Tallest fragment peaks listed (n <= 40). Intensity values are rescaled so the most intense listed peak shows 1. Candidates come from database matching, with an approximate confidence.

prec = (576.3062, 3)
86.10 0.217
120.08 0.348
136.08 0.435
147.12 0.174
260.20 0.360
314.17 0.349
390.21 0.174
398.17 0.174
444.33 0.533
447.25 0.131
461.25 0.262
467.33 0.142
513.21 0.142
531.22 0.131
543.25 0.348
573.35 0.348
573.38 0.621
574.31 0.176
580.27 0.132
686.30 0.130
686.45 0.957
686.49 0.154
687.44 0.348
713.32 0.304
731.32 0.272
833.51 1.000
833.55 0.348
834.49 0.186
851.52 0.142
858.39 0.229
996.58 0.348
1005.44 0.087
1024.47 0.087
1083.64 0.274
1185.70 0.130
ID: GQEDLTSYFLEALLK
Certainty: very likely
Modified residues: none; Formula: C79H123N17O26; Calculated mass: 1725.8825 Da; Explained intensity: 53%; Backbone bonds with an ion: 6 of 14; Organism: Homo sapiens; Precursor neutral mass: 1725.897 Da
Assignments:
120.08 → immonium F
136.08 → immonium Y
260.20 → y2
314.17 → int(LEA)
390.21 → int(FLE)
398.17 → int(SYF)
543.25 → b5
573.35 → y5
686.45 → y6
713.32 → b7-H2O
731.32 → b7
833.51 → y7
996.58 → y8

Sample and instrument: Sample from Homo sapiens. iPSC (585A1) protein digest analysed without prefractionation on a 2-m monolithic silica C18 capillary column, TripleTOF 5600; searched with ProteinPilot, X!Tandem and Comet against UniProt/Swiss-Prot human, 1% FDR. Sample details: strain: 585A1 induced pluripotent stem cell line; material: cells. Protease: trypsin. What were the spectra measured on? TripleTOF 5600.